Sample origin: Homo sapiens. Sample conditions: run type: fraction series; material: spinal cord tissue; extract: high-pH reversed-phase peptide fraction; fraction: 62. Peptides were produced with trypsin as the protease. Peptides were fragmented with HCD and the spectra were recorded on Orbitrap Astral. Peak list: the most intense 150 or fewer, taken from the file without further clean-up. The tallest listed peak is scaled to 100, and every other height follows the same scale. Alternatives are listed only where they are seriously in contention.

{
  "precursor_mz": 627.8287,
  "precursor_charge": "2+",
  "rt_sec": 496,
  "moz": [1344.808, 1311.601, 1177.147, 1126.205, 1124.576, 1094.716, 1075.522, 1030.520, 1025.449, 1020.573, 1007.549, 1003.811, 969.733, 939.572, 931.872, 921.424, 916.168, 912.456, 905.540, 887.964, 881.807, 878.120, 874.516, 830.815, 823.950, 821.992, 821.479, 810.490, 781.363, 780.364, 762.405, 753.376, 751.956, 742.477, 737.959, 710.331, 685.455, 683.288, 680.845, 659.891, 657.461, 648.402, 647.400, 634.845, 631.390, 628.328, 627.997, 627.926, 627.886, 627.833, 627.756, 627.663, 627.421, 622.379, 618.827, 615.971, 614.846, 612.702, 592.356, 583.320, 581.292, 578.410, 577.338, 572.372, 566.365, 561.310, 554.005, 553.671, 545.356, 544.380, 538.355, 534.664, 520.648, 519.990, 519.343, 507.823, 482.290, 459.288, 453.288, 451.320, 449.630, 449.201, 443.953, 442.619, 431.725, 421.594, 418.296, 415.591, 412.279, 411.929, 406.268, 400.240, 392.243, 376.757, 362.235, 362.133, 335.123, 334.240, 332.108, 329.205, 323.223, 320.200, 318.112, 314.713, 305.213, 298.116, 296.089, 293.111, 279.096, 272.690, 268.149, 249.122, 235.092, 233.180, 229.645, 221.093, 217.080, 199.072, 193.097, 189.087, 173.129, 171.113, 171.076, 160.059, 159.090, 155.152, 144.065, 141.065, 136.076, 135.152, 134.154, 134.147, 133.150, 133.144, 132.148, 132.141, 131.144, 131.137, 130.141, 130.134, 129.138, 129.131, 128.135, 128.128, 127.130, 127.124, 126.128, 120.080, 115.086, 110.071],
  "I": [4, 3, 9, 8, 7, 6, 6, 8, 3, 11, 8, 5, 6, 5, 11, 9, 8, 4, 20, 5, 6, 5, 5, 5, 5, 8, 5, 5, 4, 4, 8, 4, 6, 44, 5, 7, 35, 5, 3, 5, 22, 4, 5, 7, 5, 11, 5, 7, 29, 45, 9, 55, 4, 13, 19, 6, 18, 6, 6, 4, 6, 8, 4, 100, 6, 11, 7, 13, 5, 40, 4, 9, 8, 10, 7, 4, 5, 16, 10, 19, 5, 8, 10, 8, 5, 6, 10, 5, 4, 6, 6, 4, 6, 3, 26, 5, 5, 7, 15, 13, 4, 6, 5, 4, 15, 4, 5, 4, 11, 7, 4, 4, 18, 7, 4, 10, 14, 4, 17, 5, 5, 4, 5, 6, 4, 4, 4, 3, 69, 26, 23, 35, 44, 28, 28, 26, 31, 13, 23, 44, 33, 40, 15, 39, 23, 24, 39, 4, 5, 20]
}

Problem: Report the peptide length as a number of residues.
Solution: Residue count: 9.

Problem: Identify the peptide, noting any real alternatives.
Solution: [TMTpro]-GPILGYDTD [99%]

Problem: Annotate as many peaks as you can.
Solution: 126.13 reporter ion, 127.12 reporter ion, 127.13 reporter ion, 128.13 reporter ion, 128.14 reporter ion, 129.13 reporter ion, 129.14 reporter ion, 130.13 reporter ion, 130.14 reporter ion, 131.14 reporter ion, 131.14 reporter ion, 132.14 reporter ion, 132.15 reporter ion, 133.14 reporter ion, 133.15 reporter ion, 134.15 reporter ion, 134.15 reporter ion, 135.15 reporter ion, 136.08 imm Y, 171.11 LG internal, 193.10 GY-28 internal, 217.08 y_2-18, 221.09 GY internal, 235.09 y_2, 279.10 YD internal, 305.21 intact tag, 332.11 y_3-18, 334.24 a_1, 362.24 b_1, 449.20 LGYD internal, 459.29 b_2, 544.38 a_3, 572.37 b_3, 618.83 precursor-18(2+), 627.83 precursor(2+), 657.46 a_4, 683.29 y_6, 685.46 b_4, 742.48 b_5, 905.54 b_6, 1020.57 b_7

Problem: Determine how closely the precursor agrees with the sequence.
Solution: The expected m/z is 627.8305, making the error -2.8 ppm.

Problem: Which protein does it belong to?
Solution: Methionine synthase (MTR, Q99707), residues 1257 to 1265.

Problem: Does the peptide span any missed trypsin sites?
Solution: None were missed.

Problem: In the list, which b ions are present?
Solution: b1, b2, b3, b4, b5, b6 and b7.